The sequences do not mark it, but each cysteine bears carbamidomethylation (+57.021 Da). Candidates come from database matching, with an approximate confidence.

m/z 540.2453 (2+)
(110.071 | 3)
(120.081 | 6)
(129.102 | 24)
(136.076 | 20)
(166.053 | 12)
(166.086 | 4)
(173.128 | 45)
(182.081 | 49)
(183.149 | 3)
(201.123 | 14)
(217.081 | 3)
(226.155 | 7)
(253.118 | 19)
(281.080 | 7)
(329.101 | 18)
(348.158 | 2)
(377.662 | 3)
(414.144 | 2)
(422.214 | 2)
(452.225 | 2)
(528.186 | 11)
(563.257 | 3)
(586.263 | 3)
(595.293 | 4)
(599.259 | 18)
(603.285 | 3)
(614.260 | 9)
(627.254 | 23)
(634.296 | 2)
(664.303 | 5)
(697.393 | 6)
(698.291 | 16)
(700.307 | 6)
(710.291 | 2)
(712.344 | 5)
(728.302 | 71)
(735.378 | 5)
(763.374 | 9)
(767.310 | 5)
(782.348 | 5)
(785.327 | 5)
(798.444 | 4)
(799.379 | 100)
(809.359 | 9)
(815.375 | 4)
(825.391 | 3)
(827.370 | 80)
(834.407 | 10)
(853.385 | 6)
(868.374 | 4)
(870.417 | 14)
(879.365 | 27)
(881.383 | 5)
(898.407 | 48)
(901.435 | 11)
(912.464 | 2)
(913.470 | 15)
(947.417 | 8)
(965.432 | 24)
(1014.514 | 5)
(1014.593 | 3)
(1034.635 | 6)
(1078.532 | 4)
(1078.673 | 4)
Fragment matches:
799.38	a7
827.37	b7
728.30	b6
182.08	y1
898.41	b8
173.13	a2
879.37	y7
136.08	imm. Y
253.12	y2
870.42	a8
201.12	b2
528.19	internal M[Oxidation]EHN
834.41	b8-CH4SO
763.37	b7-CH4SO
614.26	b5
809.36	b7-H2O
700.31	a6
664.30	b6-CH4SO
881.38	b8-NH3
603.29	y5
110.07	imm. H
586.26	y5-NH3
348.16	b3
422.21	internal HNVA
414.14	internal M[Oxidation]EH
710.29	b6-H2O
Potential peptides:
1) SIM[Oxidation]EHNVAY (almost certain)
Modifications: oxidation on M3; Formula: C46H70N12O16S; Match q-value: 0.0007; Neutral mass: 1078.476 Da; Residues the ladder does not order: S1-I2

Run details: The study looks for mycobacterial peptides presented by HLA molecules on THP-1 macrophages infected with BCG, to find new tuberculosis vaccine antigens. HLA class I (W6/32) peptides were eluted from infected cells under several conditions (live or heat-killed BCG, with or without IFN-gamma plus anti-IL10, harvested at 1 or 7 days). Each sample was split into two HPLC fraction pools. Conditions of this sample: organism: Homo sapiens infected with Mycobacterium bovis BCG; strain: THP-1; material: macrophage-like cells (PMA-differentiated); treatment: infection with BCG-GFP; extract: HLA class I-bound peptides (W6/32 immunoprecipitation); fraction: pooled even HPLC fractions. The peptides were analyzed without enzymatic digestion. Acquired on Orbitrap Fusion Lumos.